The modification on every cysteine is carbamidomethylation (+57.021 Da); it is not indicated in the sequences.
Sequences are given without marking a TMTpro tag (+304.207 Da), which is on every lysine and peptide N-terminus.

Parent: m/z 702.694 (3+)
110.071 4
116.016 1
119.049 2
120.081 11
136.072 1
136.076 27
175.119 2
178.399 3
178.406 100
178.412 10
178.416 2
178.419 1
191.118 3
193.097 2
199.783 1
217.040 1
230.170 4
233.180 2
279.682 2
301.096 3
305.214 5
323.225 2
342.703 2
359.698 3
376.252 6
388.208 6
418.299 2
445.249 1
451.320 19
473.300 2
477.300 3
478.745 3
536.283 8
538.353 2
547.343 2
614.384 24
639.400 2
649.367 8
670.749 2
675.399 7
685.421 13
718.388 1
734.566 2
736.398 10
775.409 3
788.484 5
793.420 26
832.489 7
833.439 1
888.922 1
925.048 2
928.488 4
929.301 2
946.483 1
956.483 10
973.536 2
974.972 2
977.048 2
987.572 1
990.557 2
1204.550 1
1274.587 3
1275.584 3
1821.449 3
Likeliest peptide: ACLSGYCSAFAYK (confidence 0.99)
Elemental formula: C82[13C]14H146N18[15N]4O26S2
Theoretical neutral mass: 2105.0571 Da
Bond coverage: 11 of 12
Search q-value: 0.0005
From protein: Transmembrane protein 94 (TMEM94, Q12767)
Taxon: Homo sapiens
Neutral mass: 2105.060 Da
Stretches of unproven order: S8-A9
Peak labels: 451.320 [y1] | 614.384 [y2] | 685.421 [y3] | 832.489 [y4] | 990.557 [y6] | 376.252 [b1] | 536.283 [b2] | 649.367 [b3] | 736.398 [b4] | 793.420 [b5] | 956.483 [b6] | 1274.587 [b9] | 973.536 [y6-NH3] | 718.388 [b4-H2O] | 775.409 [b5-H2O] | 928.488 [a6] | 120.081 [imm. F] | 136.076 [imm. Y] | 305.214 [whole tag] | 1275.584 [b9 13C]

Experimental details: Sample from Homo sapiens. Cleavage enzyme: trypsin. Which instrument and fragmentation? Orbitrap Fusion Lumos and HCD.